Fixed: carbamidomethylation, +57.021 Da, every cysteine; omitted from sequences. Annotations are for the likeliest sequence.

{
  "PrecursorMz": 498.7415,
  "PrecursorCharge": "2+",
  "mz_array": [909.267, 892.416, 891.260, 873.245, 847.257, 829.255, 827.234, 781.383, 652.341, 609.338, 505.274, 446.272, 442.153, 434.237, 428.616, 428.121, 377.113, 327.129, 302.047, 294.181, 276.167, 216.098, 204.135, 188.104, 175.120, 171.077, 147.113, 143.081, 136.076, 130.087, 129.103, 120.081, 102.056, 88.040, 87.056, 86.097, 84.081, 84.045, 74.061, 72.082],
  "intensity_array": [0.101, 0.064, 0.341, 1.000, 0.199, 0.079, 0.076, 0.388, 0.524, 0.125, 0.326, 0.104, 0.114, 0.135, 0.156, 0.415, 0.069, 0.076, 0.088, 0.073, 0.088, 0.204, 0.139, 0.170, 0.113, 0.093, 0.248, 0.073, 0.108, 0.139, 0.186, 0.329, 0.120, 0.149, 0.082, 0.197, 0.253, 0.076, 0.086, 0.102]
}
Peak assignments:
- 175.120: y(1)
- 276.167: y(2)
- 434.237: y(4)
- 505.274: y(5)
- 652.341: y(6)
- 781.383: y(7)
- 216.098: b(2)
- 327.129: b(3)-H2O
- 87.056: a(1)
- 188.104: a(2)
- 74.061: immonium T
- 84.045: immonium E-H2O
- 102.056: immonium E
- 120.081: immonium F
Putative peptide: NTEFASATR
Reliability: 99%
Calculated monoisotopic mass: 995.4672 Da | Precursor mass error: +1.2 ppm | Intensity explained: 37% | Measured neutral mass: 995.468 Da | Order not fixed by the main ion series: N1-T2, S6-A7

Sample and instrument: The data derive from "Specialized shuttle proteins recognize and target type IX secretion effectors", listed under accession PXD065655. The sample was prepared from Flavobacterium johnsoniae. Conditions of this sample: strain: CJ1827 (streptomycin-resistant derivative of ATCC 17061); material: cell lysate; medium: Casitone Yeast Extract (CYE); extract: anti-GFP co-immunoprecipitation after DSSO cross-linking. Proteolytic enzyme: trypsin. The peptides were measured on Q Exactive Plus. Processing: isotope clusters collapsed and converted to charge 1; other peaks left as measured.